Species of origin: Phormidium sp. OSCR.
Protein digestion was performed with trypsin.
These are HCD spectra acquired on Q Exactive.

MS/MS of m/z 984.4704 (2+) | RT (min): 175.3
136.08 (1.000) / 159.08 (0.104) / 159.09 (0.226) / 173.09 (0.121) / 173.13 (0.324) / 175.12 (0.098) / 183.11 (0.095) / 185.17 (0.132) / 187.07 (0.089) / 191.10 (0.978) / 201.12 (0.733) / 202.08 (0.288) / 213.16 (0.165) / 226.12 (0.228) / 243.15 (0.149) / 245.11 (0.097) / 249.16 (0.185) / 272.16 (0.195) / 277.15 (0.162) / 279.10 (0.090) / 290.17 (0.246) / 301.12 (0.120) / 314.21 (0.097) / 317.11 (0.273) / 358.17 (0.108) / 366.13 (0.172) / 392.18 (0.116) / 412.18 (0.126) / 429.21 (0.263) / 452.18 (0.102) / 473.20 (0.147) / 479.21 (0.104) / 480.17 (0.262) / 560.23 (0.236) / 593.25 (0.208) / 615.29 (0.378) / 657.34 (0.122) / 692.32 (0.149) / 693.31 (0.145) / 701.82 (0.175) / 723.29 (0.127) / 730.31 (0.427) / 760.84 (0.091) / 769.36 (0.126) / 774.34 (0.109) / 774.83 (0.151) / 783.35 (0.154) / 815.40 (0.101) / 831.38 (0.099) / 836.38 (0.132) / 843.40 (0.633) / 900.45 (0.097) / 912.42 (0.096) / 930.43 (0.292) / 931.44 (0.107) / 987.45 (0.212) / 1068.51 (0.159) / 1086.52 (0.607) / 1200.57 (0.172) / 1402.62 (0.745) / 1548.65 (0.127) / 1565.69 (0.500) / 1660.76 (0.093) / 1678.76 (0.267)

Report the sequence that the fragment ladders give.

The precursor m/z of 984.4704 at charge 2+ translates to a neutral mass of 1966.926 Da.

Take a proton (1.007) as the start and read the b series from the N-terminus:
b 187.07: +186.06 = a gap (could be W, or A + D, or E + G, in either order)
b 301.12: +114.05 = N
b 429.21: +128.09 = K
b 615.29: +186.08 = W
b 730.31: +115.02 = D
b 843.40: +113.09 = L/I
b 930.43: +87.03 = S
b 987.45: +57.02 = G
b 1086.52: +99.07 = V
b 1200.57: +114.05 = N
b 1402.62: +202.05 = a gap (could be D + S, in either order)
b 1565.69: +163.07 = Y
b 1678.76: +113.07 = L/I
Difference between MH+ less water and the last b ion: 271.16 = a gap that this step does not resolve

That gives [186.06 Da]NKWDLSGVN[202.05 Da]YL[271.16 Da]; these steps do not settle the rest. I and L are not distinguished.

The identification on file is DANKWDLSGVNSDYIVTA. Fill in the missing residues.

186.06 = DA (calculated 186.064)
202.05 = SD (calculated 202.059)
271.16 = VTA (calculated 271.153)
Total: 1966.927 Da calculated, 1966.926 Da from the precursor.

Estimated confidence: high
Peak labels: 136.08 (imm Y) | 159.08 (a2) | 159.09 (imm W) | 173.09 (y2-H2O) | 173.13 (internal LS-CO) | 183.11 (internal LS-H2O) | 185.17 (internal IV-CO) | 187.07 (b2) | 191.10 (y2) | 201.12 (internal LS) | 202.08 (internal NS) | 213.16 (internal IV) | 243.15 (internal NK) | 249.16 (internal YI-CO) | 272.16 (y3-H2O) | 277.15 (internal YI) | 279.10 (internal DY) | 290.17 (y3) | 301.12 (b3) | 314.21 (internal IVT) | 317.11 (internal NSD) | 358.17 (internal SGVN) | 366.13 (internal SDY) | 392.18 (internal DYI) | 412.18 (b4-NH3) | 429.21 (b4) | 479.21 (internal SDYI) | 480.17 (internal NSDY) | 615.29 (b5) | 693.31 (b13-NH3++) | 701.82 (b13++) | 730.31 (b6) | 774.34 (b14-H2O++) | 774.83 (b14-NH3++) | 783.35 (b14++) | 815.40 (a7) | 831.38 (b15-NH3++) | 843.40 (b7) | 912.42 (b8-H2O) | 930.43 (b8) | 987.45 (b9) | 1068.51 (b10-H2O) | 1086.52 (b10) | 1200.57 (b11) | 1402.62 (b13) | 1548.65 (b14-NH3) | 1565.69 (b14) | 1660.76 (b15-H2O) | 1678.76 (b15)